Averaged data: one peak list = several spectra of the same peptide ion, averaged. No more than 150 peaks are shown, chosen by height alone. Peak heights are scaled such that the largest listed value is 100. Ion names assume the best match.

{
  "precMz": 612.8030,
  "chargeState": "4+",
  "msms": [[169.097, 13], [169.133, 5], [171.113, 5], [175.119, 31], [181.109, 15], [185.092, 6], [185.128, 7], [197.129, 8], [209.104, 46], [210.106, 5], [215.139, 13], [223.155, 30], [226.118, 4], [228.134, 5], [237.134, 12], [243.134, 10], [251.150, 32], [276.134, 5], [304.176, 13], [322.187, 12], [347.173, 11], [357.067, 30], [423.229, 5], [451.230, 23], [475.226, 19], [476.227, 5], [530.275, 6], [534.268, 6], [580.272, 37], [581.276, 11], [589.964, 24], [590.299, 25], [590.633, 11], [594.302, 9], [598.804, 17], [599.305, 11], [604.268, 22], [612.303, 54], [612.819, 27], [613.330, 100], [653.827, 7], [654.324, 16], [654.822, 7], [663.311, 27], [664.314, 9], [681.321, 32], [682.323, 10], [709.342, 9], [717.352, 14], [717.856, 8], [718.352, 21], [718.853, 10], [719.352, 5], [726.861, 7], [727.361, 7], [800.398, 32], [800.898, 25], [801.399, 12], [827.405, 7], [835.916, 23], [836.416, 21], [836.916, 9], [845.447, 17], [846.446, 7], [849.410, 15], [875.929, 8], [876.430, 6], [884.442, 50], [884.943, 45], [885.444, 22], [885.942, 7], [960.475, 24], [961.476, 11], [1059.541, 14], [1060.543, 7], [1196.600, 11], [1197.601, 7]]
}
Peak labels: 169.097 (PA internal); 175.119 (y1); 181.109 (a2); 185.128 (AL internal); 209.104 (b2); 210.106 (b2 isotope); 215.139 (LE-CO internal); 226.118 (b4++); 237.134 (HV internal); 243.134 (LE internal); 276.134 (FQ internal); 304.176 (b3-H2O); 322.187 (b3); 347.173 (AFQ internal); 423.229 (y7++); 451.230 (b4); 475.226 (y4); 476.227 (y4 isotope); 530.275 (y9++); 580.272 (b5); 581.276 (b5 isotope); 589.964 (y15+++); 590.299 (y15+++ isotope); 590.633 (y15+++ 2nd isotope); 598.804 (y10++); 599.305 (y10++ isotope); 604.268 (y5); 653.827 (y11-H2O++); 654.324 (y11-NH3++); 654.822 (y11-NH3++ isotope); 663.311 (b6-H2O); 664.314 (b6-H2O isotope); 681.321 (b6); 682.323 (b6 isotope); 709.342 (PAFQQH internal); 717.352 (y6); 718.352 (y12-NH3++); 718.853 (y12-NH3++ isotope); 719.352 (y12-NH3++ 2nd isotope); 726.861 (y12++); 727.361 (y12++ isotope); 800.398 (y13++); 800.898 (y13++ isotope); 801.399 (y13++ 2nd isotope); 835.916 (y14++); 836.416 (y14++ isotope); 836.916 (y14++ 2nd isotope); 845.447 (y7); 846.446 (y7 isotope); 849.410 (b8); 875.929 (y15-NH3++); 876.430 (y15-NH3++ isotope); 884.442 (y15++); 884.943 (y15++ isotope); 885.444 (y15++ 2nd isotope); 885.942 (y15++ 3rd isotope); 960.475 (y8); 961.476 (y8 isotope); 1059.541 (y9); 1060.543 (y9 isotope); 1196.600 (y10); 1197.601 (y10 isotope)
Proposed peptide: HALEETPAFQQHVDKLEQGDR
Confidence in the match: 99%
Close rivals: none found
Mods: none
Calculated mass: 2447.1829 Da
Species: Escherichia coli
Order not shown by the fragments: H1-A2, Q18-D20

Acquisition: Derived from Escherichia coli. Precursors were fragmented using HCD.